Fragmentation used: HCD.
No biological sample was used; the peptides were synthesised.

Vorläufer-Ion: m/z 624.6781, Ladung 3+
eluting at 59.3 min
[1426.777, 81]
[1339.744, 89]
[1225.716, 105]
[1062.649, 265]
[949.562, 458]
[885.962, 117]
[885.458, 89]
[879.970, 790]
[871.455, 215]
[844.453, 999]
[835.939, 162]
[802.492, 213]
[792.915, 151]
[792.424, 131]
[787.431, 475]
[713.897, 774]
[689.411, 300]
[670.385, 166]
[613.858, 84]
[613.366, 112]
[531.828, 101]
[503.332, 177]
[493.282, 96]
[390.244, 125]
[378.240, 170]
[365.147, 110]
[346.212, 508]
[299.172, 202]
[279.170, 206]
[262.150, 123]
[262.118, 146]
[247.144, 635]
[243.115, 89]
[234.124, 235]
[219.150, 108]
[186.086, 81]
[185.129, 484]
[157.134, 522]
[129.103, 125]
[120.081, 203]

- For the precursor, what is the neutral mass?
  It comes to 1871.012 Da, via (m/z − 1.00728) × 3.

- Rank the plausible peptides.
  IANFSNYIFLWLKSR [99%]

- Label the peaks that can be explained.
  120.081 is immonium F | 157.134 is a(2) | 185.129 is b(2) | 186.086 is AN internal | 234.124 is NF-CO internal | 262.118 is NF internal | 262.150 is y(2) | 299.172 is b(3) | 365.147 is SNY internal | 390.244 is y(3) | 503.332 is y(4) | 531.828 is y(8)^2 | 613.366 is y(9)^2 | 670.385 is y(10)^2 | 689.411 is y(5) | 713.897 is y(11)^2 | 787.431 is y(12)^2 | 802.492 is y(6) | 835.939 is y(13)-NH3^2 | 844.453 is y(13)^2 | 871.455 is y(14)-NH3^2 | 879.970 is y(14)^2 | 949.562 is y(7) | 1062.649 is y(8) | 1225.716 is y(9) | 1339.744 is y(10) | 1426.777 is y(11)

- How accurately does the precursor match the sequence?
  Theoretical m/z 624.6771; mass error +1.6 ppm.

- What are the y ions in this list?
  y2, y3, y4, y5, y6, y7, y8, y9, y10, y11, y12, y13 and y14.

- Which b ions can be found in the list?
  b2 and b3.